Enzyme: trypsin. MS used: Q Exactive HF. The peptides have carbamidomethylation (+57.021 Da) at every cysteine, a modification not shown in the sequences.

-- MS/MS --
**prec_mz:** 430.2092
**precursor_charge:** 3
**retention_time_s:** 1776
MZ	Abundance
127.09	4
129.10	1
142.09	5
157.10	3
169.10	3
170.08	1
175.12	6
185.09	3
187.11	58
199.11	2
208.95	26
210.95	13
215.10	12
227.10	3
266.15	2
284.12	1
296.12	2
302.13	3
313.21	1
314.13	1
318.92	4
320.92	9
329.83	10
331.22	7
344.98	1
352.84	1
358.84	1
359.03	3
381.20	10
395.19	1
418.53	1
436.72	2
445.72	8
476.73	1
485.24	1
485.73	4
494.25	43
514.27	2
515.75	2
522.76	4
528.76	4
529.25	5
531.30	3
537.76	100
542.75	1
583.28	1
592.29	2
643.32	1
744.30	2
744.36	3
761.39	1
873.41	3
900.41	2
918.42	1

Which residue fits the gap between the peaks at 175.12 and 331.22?
The gap amounts to 156.10; the matching residue is arginine (R) at residue mass 156.10.

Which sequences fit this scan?
DVSPETEAERR (near certain)

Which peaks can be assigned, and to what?
int(SP-CO) at 157.10 | y1 at 175.12 | int(SP) at 185.09 | a2 at 187.11 | int(PE-CO) at 199.11 | b2 at 215.10 | int(PE) at 227.10 | y4++ at 266.15 | b3-H2O at 284.12 | int(SPE-H2O) at 296.12 | b3 at 302.13 | y2-H2O at 313.21 | int(SPE) at 314.13 | y8+++ at 329.83 | y2 at 331.22 | y9+++ at 358.84 | y6++ at 381.20 | y7-H2O++ at 436.72 | y7++ at 445.72 | y8-H2O++ at 485.24 | y8-NH3++ at 485.73 | y8++ at 494.25 | y4-NH3 at 514.27 | y9-H2O++ at 528.76 | y9-NH3++ at 529.25 | y4 at 531.30 | y9++ at 537.76 | y5-NH3 at 643.32 | y6-NH3 at 744.36 | y6 at 761.39 | y7-NH3 at 873.41